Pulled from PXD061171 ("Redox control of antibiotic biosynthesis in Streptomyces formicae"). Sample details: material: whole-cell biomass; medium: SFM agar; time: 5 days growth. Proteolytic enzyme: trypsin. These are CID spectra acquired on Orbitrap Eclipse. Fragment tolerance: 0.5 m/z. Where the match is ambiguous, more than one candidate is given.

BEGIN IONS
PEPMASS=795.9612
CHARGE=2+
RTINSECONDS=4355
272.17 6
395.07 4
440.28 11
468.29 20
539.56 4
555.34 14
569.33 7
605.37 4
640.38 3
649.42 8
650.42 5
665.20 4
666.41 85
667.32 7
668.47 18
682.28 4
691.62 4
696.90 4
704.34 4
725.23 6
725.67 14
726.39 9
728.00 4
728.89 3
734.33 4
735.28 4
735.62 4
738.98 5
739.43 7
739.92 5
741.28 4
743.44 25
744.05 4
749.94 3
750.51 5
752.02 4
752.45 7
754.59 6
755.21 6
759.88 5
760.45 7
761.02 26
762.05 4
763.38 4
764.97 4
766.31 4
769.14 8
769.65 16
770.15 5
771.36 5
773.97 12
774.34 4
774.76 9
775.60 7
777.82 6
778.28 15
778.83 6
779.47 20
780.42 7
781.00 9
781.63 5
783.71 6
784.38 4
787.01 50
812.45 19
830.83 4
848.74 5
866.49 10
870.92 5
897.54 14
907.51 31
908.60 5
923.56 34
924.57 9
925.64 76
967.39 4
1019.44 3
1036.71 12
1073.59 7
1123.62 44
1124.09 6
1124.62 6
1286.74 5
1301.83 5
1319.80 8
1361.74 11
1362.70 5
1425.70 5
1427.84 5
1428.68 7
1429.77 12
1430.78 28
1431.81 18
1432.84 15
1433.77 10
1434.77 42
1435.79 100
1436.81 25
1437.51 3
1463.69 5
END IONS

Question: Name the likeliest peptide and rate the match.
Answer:
1. [TMTpro]-YSLGSIPPTVPR (confidence 99%)

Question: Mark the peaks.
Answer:
272.17 → y2 +PR
569.33 → y5 +PTV
666.41 → y6 +P
779.47 → y7 +I
866.49 → y8 +S
923.56 → y9 +G
1036.71 → y10 +L
1123.62 → y11 +S
468.29 → b1 +[TMTpro]-Y
555.34 → b2 +S
668.47 → b3 +L
812.45 → b5 +GS
925.64 → b6 +I
1319.80 → b10
649.42 → y6-NH3
907.51 → b6-H2O
1301.83 → b10-H2O
440.28 → a1
640.38 → a3
784.38 → a5
897.54 → a6
787.01 → prec-H2O 2+
667.32 → y6 13C
780.42 → y7 13C
908.60 → b6-H2O 13C
924.57 → y9 13C

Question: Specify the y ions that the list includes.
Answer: y2, y5, y6, y7, y8, y9, y10 and y11.

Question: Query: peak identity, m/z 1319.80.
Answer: m/z 1319.80 is identified as b10, representing the first 10 residues (YSLGSIPPTV), charge 1+.

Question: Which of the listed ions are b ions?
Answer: b1, b2, b3, b5, b6 and b10.

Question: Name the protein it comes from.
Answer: Uncharacterized protein (KY5_6405c, A0A291QIZ3), residues 70 to 81.